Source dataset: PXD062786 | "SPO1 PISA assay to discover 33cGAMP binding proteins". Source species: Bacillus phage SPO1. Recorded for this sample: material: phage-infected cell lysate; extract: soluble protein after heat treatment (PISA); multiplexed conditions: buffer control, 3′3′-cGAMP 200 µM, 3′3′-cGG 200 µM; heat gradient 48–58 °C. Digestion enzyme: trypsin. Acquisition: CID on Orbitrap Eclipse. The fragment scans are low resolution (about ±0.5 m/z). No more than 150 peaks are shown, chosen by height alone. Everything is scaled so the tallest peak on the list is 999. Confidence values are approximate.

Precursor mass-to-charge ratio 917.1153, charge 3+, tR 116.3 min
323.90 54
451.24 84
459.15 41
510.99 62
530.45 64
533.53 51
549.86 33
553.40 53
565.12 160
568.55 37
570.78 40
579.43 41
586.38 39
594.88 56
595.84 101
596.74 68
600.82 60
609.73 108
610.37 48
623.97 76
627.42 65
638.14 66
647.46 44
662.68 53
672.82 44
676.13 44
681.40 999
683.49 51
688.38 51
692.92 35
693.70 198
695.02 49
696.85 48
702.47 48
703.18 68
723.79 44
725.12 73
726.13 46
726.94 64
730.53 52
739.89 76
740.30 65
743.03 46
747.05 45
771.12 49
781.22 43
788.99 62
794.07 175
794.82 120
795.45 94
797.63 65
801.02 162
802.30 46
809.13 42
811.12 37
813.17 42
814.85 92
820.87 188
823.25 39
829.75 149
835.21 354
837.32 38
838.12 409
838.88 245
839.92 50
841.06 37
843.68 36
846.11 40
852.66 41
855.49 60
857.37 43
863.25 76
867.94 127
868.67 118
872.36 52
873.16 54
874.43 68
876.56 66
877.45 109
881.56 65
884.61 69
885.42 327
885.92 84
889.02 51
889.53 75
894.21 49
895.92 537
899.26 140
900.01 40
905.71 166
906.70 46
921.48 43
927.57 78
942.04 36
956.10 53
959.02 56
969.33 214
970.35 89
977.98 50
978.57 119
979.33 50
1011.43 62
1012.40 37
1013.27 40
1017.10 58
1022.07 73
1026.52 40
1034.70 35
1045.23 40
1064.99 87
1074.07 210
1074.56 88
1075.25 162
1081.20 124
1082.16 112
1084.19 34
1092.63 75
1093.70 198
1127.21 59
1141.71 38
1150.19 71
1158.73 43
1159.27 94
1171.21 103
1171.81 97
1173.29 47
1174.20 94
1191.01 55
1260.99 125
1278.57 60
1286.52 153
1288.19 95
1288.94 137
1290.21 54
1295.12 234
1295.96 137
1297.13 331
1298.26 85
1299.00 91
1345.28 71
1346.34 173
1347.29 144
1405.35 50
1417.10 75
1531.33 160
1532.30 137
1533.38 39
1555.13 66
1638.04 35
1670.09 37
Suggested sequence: (tmtpro)-EYQSFDVGDADHWTTQNK(tmtpro) (99%)
Modified residues: a TMTpro tag on the N-terminus and a TMTpro tag on K18; Chemical formula: C109[13C]14H179N27[15N]4O40; Calculated mass: 2748.3277 Da; Matched intensity: 22%; Backbone bonds with an ion: 10 of 17; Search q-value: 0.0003
Annotated peaks:
y1 451.24
y2 565.12
y6 1081.20
y7++ 609.73
y12++ 838.12
y13++ 895.92
b3 725.12
b6 1074.07
b7 1173.29
b9 1345.28
b11 1531.33
b12++ 835.21
b14++ 978.57
y9-H2O++ 693.70
y4 or b4-H2O 794.07
y14++ or b14-H2O++ 969.33
b11 isotope 1532.30